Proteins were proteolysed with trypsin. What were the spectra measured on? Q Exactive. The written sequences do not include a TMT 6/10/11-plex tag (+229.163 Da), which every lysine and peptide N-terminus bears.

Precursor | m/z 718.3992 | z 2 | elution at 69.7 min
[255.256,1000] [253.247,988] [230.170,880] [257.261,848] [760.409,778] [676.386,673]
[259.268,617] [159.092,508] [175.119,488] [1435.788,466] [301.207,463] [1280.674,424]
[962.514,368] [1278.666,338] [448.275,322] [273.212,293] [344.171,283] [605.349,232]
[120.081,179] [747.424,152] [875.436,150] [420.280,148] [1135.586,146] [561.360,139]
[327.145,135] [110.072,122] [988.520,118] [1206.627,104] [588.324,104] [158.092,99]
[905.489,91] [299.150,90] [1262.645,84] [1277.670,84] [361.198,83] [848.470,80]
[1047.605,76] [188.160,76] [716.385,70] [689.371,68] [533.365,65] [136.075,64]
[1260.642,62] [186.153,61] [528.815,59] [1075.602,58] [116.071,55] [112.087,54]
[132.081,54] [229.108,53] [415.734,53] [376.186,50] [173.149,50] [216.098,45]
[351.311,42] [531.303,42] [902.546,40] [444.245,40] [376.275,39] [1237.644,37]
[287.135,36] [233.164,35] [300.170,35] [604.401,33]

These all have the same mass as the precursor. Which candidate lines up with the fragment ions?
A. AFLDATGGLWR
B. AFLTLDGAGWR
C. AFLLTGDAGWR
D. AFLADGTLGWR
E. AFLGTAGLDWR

Candidate A.

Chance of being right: 0.99
Assignments:
  112.09 Imm-R-NH3
  120.08 Imm-F
  158.09 y1-NH3
  159.09 Imm-W
  175.12 y1
  216.10 internal-TGG
  230.17 cleaved tag
  273.21 a1
  287.14 internal-ATGG
  300.17 internal-LW
  301.21 b1
  344.17 y2-NH3
  361.20 y2
  376.19 internal-FLD
  420.28 a2
  448.28 b2
  531.30 y4
  533.37 a3
  561.36 b3
  588.32 y5
  676.39 b4
  689.37 y6
  747.42 b5
  760.41 y7
  848.47 b6
  875.44 y8
  905.49 b7
  962.51 b8
  988.52 y9
  1047.61 a9
  1075.60 b9
  1135.59 y10
  1435.79 precursor